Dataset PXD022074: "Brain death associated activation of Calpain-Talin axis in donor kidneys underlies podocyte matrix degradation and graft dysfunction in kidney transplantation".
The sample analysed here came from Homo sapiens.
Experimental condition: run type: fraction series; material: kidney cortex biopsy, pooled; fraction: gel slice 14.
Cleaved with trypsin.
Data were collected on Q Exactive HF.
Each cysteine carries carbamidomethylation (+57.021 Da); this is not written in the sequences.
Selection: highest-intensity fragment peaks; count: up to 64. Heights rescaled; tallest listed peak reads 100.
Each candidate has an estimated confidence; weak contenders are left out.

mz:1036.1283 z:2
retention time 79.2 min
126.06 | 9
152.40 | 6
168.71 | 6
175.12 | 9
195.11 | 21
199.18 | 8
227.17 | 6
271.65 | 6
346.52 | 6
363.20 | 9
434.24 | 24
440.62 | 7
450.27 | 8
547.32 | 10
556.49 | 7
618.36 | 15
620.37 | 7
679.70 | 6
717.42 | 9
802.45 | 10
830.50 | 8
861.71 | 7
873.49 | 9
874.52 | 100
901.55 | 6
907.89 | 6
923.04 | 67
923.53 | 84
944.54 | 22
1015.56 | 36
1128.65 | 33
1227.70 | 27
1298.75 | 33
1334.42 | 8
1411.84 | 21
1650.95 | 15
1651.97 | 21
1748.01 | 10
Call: LLPPPAALAVLAAAGWIALSR (99%)
PTMs: none
Molecular formula: C99H163N25O23
Share of listed intensity explained: 79%
Bond coverage: 12 of 20
Protein: 11-beta-hydroxysteroid dehydrogenase type 2 (HSD11B2, P80365)
Protein positions: 51-71
Observed mass: 2070.242 Da
Ions assigned:
y1	175.12
y7	802.45
y8	873.49
y9	944.54
y10	1015.56
y11	1128.65
y12	1227.70
y13	1298.75
y14	1411.84
y17	1650.95
y18	1748.01
y18^2	874.52
y19^2	923.04
b2	227.17
a2	199.18
internal PP	195.11
internal PPPA	363.20
internal PPPAA	434.24
internal PPPAAL	547.32
y19^2 iso1	923.53